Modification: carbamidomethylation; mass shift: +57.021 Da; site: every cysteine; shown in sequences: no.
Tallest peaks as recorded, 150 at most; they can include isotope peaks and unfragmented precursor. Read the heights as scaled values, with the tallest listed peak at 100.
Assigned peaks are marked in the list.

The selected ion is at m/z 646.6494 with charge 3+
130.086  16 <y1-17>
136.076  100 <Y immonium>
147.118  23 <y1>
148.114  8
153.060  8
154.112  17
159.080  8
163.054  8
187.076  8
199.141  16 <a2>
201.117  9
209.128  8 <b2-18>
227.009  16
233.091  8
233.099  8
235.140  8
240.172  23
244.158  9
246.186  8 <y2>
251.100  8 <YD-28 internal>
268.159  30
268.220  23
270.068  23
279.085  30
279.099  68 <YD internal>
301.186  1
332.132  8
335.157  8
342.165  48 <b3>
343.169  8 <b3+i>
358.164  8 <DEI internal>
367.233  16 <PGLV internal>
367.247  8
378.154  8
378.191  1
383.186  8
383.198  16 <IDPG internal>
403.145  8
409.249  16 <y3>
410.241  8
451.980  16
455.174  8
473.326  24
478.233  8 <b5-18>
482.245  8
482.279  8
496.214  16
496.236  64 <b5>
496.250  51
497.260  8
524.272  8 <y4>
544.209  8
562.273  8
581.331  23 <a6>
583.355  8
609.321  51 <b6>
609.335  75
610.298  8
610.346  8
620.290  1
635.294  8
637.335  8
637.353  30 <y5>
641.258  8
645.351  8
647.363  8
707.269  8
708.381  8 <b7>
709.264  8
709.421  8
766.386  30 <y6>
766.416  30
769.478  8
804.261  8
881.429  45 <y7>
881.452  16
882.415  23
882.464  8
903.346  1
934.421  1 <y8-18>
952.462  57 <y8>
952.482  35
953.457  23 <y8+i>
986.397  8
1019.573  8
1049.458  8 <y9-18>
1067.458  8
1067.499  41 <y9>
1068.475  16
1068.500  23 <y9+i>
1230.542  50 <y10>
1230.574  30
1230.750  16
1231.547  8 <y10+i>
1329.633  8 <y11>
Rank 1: (+42.01)-AIDPGLVYDADEIDYVK [90%]
Modifications: acetylation on the N-terminus
Error: -2.2 ppm
Bond coverage: 13 of 16
From protein: Cucumisin (VIT_13s0019g02490, F6HNS9)
Protein positions: 590-606
Residues whose order the peaks leave open: A1-D3, P4-G5

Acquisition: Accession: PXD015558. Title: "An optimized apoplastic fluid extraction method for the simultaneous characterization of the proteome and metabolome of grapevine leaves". Taxon: Vitis vinifera. The study optimises a vacuum-infiltration-centrifugation method to extract apoplastic fluid from grapevine leaves for simultaneous proteome and metabolome profiling. Two cultivars, Trincadeira and Regent, were sampled from clonal plants. Proteins were fractionated by 1D gel and digested in-gel. Sample conditions: material: leaf apoplastic fluid; extract: apoplastic proteins, methanol/ammonium acetate precipitated, in-gel trypsin digest. enzyme=trypsin. Which instrument? TripleTOF 6600.